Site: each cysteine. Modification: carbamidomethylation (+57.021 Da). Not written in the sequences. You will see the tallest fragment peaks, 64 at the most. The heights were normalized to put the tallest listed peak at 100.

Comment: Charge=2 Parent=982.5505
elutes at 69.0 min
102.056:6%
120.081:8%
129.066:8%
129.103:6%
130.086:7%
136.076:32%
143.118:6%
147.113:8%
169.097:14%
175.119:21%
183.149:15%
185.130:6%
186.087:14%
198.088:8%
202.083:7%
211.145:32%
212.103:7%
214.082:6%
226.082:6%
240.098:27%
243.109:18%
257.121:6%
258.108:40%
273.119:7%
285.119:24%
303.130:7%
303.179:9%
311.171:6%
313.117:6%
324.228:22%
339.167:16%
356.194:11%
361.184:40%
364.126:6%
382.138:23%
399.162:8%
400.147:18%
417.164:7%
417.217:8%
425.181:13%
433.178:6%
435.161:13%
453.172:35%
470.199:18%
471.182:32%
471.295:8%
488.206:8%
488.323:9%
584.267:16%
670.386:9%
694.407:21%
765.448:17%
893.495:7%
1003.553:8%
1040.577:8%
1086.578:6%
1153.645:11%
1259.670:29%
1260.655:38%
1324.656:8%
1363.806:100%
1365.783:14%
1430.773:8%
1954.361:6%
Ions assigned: 147.113 [y_1 +K] | 694.407 [y_6] | 765.448 [y_7 +A] | 893.495 [y_8 +Q] | 1040.577 [y_9 +F] | 1153.645 [y_10 +L] | 1363.806 [y_12 +PI] | 186.087 [b_2 +AN] | 273.119 [b_3 +S] | 488.206 [b_6 +GSA] | 129.103 [y_1-H2O] | 130.086 [y_1-NH3] | 313.117 [b_4-NH3] | 399.162 [b_5-H2O] | 400.147 [b_5-NH3] | 470.199 [b_6-H2O] | 471.182 [b_6-NH3] | 584.267 [b_7-NH3] | 303.130 [internal SGSA] | 324.228 [internal IPI] | 471.295 [internal PILF] | 670.386 [internal PILFQA] | 120.081 [imm. F] | 136.076 [imm. Y]
Match: ANSGSAIPILFQAGYLTIK
Certainty: 0.98
Mods: none; Elemental formula: C91H146N22O26; Calculated monoisotopic mass: 1963.0779 Da; Intensity explained: 41%; Order not fixed by the main ion series: A1-N2, G4-A6, P8-I9, G14-I18

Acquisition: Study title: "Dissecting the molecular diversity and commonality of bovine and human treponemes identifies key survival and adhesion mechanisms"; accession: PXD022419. Experimental condition: organism: Treponema pedis; material: cell pellet. Proteolysis was carried out with trypsin. Mass spectrometer: Q Exactive.